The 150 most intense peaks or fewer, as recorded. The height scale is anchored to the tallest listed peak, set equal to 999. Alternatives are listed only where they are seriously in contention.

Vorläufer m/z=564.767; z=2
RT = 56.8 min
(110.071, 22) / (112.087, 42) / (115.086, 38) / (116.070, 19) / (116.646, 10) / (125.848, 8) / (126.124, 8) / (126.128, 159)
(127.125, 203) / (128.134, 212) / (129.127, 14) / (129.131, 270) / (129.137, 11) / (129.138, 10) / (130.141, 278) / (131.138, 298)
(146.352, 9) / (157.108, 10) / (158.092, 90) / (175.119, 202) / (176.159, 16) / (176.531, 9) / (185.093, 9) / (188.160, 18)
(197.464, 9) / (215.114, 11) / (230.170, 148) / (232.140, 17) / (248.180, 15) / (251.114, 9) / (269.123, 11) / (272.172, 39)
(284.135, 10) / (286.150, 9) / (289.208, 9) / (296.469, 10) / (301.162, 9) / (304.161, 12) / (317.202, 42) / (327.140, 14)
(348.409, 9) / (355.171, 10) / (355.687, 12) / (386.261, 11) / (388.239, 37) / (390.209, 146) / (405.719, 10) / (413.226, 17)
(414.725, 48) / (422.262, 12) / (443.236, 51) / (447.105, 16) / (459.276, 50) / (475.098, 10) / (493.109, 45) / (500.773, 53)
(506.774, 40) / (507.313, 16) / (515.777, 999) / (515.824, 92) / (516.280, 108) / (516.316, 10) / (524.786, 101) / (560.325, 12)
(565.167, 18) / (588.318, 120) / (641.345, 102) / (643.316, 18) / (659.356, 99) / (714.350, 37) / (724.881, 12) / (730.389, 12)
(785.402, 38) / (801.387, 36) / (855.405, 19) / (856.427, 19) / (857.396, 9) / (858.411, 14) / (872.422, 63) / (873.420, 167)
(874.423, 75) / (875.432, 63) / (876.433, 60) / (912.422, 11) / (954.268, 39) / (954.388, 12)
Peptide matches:
#1 [+229.1629]-SAAEAAS[+79.9663]GR (0.99)
Modifications: a TMT 6/10/11-plex tag on the N-terminus and phosphorylation on S7 | Chemical formula: C39[13C]4H75N13[15N]O19P | Monoisotopic mass: 1127.5175 Da | Backbone bonds with an ion: 8 of 8 | From protein: EF-hand domain-containing protein (CHLRE_09g413950v5, A0A2K3DFU4) | Residues: 122-130 | Organism: Chlamydomonas reinhardtii | Stretches of unproven order: none
Labelled peaks: immonium R-NH3 = 112.087 | reporter = 126.124 | reporter = 126.128 | reporter = 127.125 | reporter = 128.134 | reporter = 129.127 | reporter = 129.131 | reporter = 129.137 | reporter = 129.138 | reporter = 130.141 | reporter = 131.138 | y1-H2O+ = 157.108 | y1-NH3+ = 158.092 | y1+ = 175.119 | y2-NH3+ = 215.114 | intact tag = 230.170 | y2+ = 232.140 | a1+ = 289.208 | y3-H3PO4+ = 301.162 | b1+ = 317.202 | b2+ = 388.239 | y5-H3PO4+ = 443.236 | b3+ = 459.276 | precursor-H3PO4++ = 515.777 | precursor-H3PO4++ 13C = 516.280 | a4+ = 560.325 | b4+ = 588.318 | b5-H2O+ = 641.345 | y7-H3PO4+ = 643.316 | b5+ = 659.356 | y8-H3PO4+ = 714.350 | b6+ = 730.389 | b8-H3PO4+ = 856.427

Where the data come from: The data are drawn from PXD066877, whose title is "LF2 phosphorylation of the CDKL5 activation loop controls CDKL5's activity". This one is from Chlamydomonas reinhardtii. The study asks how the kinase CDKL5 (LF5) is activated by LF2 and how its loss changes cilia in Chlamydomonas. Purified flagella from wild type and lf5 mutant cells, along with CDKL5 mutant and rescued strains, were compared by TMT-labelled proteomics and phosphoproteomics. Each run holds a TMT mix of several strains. The proteins had been digested by trypsin. Method used for fragmentation: HCD.